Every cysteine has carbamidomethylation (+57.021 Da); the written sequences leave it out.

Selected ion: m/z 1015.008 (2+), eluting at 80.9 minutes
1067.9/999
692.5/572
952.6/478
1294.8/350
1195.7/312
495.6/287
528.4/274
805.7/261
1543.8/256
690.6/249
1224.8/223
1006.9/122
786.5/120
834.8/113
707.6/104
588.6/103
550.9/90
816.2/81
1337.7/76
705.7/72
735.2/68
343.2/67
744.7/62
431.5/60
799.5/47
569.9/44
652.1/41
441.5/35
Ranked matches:
- DLTEEFVKDFIFPCLR | 0.90
Modifications: only the fixed ones
Calculated monoisotopic mass: 2028.0026 Da
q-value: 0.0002
Peak labels: b4-H2O = 441.5, y4-NH3 = 528.4, b5 = 588.6, y5 = 692.5, a6 = 707.6, y6 = 805.7, b7 = 834.8, y7 = 952.6, y8 = 1067.9, y9 = 1195.7, b10 = 1224.8, y10 = 1294.8, b11 = 1337.7

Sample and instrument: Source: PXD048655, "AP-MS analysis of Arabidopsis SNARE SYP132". Sample origin: Arabidopsis thaliana. Experimental condition: material: plasma membrane fraction, GFP-trap co-immunoprecipitate. The digesting enzyme was trypsin. Measured on LTQ Orbitrap Elite (CID). Expect fragment mass errors of up to 0.5 m/z.